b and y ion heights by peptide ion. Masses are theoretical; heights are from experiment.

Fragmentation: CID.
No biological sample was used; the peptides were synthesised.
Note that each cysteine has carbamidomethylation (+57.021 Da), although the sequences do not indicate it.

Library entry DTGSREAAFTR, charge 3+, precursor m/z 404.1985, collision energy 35
175.119 5 y1
212.121 3 y3++
217.082 14 b2
247.640 3 y4++
259.122 3 b5++
274.103 1 b3
276.167 7 y2
283.158 2 y5++
323.643 4 b6++
347.680 4 y6++
359.162 9 b7++
361.135 5 b4
394.680 38 b8++
423.235 13 y3
425.730 3 y7++
468.215 4 b9++
469.246 8 y8++
494.272 10 y4
497.757 100 y9++
517.237 2 b5
518.738 2 b10++
548.281 3 y10++
565.309 4 y5
646.279 1 b6
694.352 1 y6
717.316 1 b7
788.353 1 b8
935.422 1 b9

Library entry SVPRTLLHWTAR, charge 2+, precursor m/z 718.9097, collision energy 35
246.156 4 y2
284.160 2 b3
347.204 8 y3
384.242 1 b7++
392.217 1 y6++
440.262 13 b4
452.772 12 b8++
499.283 6 y8++
533.283 24 y4
541.309 8 b5
545.811 24 b9++
577.333 2 y9++
596.335 47 b10++
625.859 100 y10++
631.854 15 b11++
654.393 15 b6
670.342 41 y5
675.394 15 y11++
767.477 33 b7
783.426 18 y6
896.510 23 y7
904.536 48 b8
997.558 49 y8
1090.616 12 b9
1153.659 2 y9
1191.663 9 b10
1250.712 2 y10
1262.700 43 b11

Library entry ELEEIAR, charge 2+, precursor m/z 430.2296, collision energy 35
175.119 12 y1
243.134 4 b2
246.156 100 y2
309.166 11 y5++
359.240 43 y3
372.177 4 b3
488.283 27 y4
501.219 1 b4
614.303 1 b5
617.325 14 y5
685.340 1 b6
730.409 1 y6

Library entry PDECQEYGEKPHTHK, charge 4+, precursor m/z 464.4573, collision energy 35
129.078 1 y3+++
147.113 1 y1
193.113 1 y3++
213.087 3 b2
249.814 1 y6+++
261.643 1 y4++
284.172 1 y2
292.828 1 y7+++
311.835 2 y8+++
342.130 6 b3
374.217 3 y6++
385.219 2 y3
438.738 4 y7++
451.890 15 y11+++
467.249 1 y8++
490.870 1 b12+++
502.160 16 b4
522.278 1 y4
524.553 1 b13+++
548.780 100 y9++
570.239 7 b14+++
586.590 2 y14+++
613.302 22 y10++
619.331 9 y5
630.219 17 b5
667.272 1 b11++
677.331 1 y11++
735.801 1 b12++
747.426 1 y6
759.261 31 b6
922.325 1 b7
933.490 1 y8
979.346 1 b8
1108.389 1 b9

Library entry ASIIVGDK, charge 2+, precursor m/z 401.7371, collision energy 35
147.113 1 y1
159.076 28 b2
262.140 5 y2
266.160 1 y5++
272.160 16 b3
319.161 40 y3
322.703 47 y6++
366.219 6 y7++
385.245 30 b4
418.230 56 y4
484.313 26 b5
531.314 100 y5
541.334 2 b6
644.398 99 y6
656.361 3 b7
731.430 9 y7

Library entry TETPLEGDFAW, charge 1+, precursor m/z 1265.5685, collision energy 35
423.203 1 y3
429.198 4 b4
542.282 1 b5
595.251 8 y5
671.325 15 b6
724.294 16 y6
728.346 4 b7
837.378 19 y7
843.373 15 b8
934.430 94 y8
990.441 38 b9
1035.478 52 y9
1061.479 100 b10

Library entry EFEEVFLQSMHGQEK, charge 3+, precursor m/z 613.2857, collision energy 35
231.121 7 y4++
276.155 1 y2
277.118 1 b2
299.651 2 y5++
365.171 3 y6++
404.214 1 y3
406.161 1 b3
408.687 22 y7++
461.235 1 y4
472.716 23 y8++
529.258 47 y9++
535.203 1 b4
598.294 5 y5
602.793 100 y10++
634.272 1 b5
652.327 85 y11++
689.311 1 b11++
716.848 59 y12++
717.822 11 b12++
729.335 1 y6
781.340 25 b6
781.369 25 y13++
781.851 25 b13++
816.367 1 y7
846.372 1 b14++
854.904 1 y14++
894.424 1 b7
944.425 1 y8
1022.483 1 b8
1057.510 1 y9
1109.515 1 b9
1204.578 1 y10

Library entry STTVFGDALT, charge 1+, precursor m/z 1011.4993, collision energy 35
290.135 1 b3
304.187 1 y3
389.203 1 b4
419.214 1 y4
476.235 3 y5
536.271 3 b5
593.293 1 b6
623.304 20 y6
708.320 12 b7
722.372 4 y7
779.357 32 b8
823.420 4 y8
892.441 100 b9
924.467 1 y9

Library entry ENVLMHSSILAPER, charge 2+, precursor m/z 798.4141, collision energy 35
244.093 3 b2
304.162 1 y2
343.161 10 b3
393.229 1 y7++
401.214 46 y3
406.192 1 b7++
449.708 2 b8++
456.245 9 b4
472.251 39 y4
505.275 10 y9++
506.250 1 b9++
562.792 1 b10++
570.795 8 y10++
585.336 29 y5
587.286 9 b5
598.311 1 b11++
627.337 17 y11++
676.871 19 y12++
698.420 13 y6
711.358 7 b13++
724.345 28 b6
733.893 16 y13++
785.452 51 y7
811.377 12 b7
872.484 65 y8
898.409 5 b8
1009.543 100 y9
1011.493 14 b9
1124.577 37 b10
1140.583 49 y10
1195.614 45 b11
1253.667 18 y11
1292.667 1 b12
1352.735 2 y12
1421.709 7 b13

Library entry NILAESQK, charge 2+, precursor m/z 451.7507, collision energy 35
147.113 1 y1
228.134 31 b2
246.127 1 y4++
275.171 1 y2
338.187 1 y6++
341.218 14 b3
362.203 3 y3
394.729 2 y7++
412.255 3 b4
491.246 5 y4
541.298 2 b5
562.283 22 y5
628.330 1 b6
675.367 100 y6
756.389 1 b7
788.451 1 y7

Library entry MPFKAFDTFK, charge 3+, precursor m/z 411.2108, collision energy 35
147.113 1 y1
147.594 1 y2++
198.118 1 y3++
229.101 1 b2
252.636 1 b4++
255.632 1 y4++
288.154 1 b5++
294.181 1 y2
329.166 1 y5++
361.688 1 b6++
364.684 1 y6++
376.169 1 b3
395.229 12 y3
419.202 1 b7++
428.732 1 y7++
469.726 1 b8++
502.266 6 y8++
504.264 1 b4
510.256 1 y4
543.260 1 b9++
550.792 100 y9++
575.301 1 b5
657.324 1 y5
722.369 1 b6
728.361 2 y6
837.396 1 b7
856.456 1 y7
938.444 1 b8
1003.525 1 y8

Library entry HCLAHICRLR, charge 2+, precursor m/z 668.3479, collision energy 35
288.203 19 y2
298.097 85 b2
310.142 2 b5++
359.213 1 y5++
411.181 30 b3
444.304 11 y3
463.261 12 y7++
482.218 51 b4
519.803 34 y8++
524.750 27 b8++
581.292 40 b9++
599.818 100 y9++
604.335 66 y4
619.277 52 b5
717.419 19 y5
732.361 38 b6
854.478 28 y6
892.392 16 b7
925.515 17 y7
1038.599 18 y8
1048.493 28 b8
1161.577 68 b9
1198.630 4 y9

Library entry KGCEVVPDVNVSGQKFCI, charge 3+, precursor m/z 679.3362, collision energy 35
238.102 1 b4++
284.152 1 y4++
292.133 13 y2
337.171 1 b6++
346.154 1 b3
348.181 1 y5++
376.692 1 y6++
420.208 4 y7++
439.201 5 y3
443.210 3 b8++
469.742 4 y8++
475.197 2 b4
492.745 5 b9++
526.763 7 y9++
549.766 33 b10++
567.296 10 y4
574.265 10 b5
576.298 6 y10++
599.300 100 b11++
633.811 8 y11++
642.816 28 b12++
673.334 3 b6
682.337 1 y12++
695.354 6 y5
731.872 4 y13++
735.356 5 b14++
752.376 23 y6
770.387 2 b7
781.406 3 y14++
799.404 15 b15++
839.408 65 y7
872.938 95 b16++
885.413 5 b8
938.476 5 y8
952.953 36 b17++
954.453 11 y17++
984.482 7 b9
1052.519 2 y9
1098.525 28 b10
1151.588 1 y10
1197.593 2 b11
1284.625 1 b12
1341.647 1 b13
1363.667 1 y12
1462.736 1 y13
1469.705 1 b14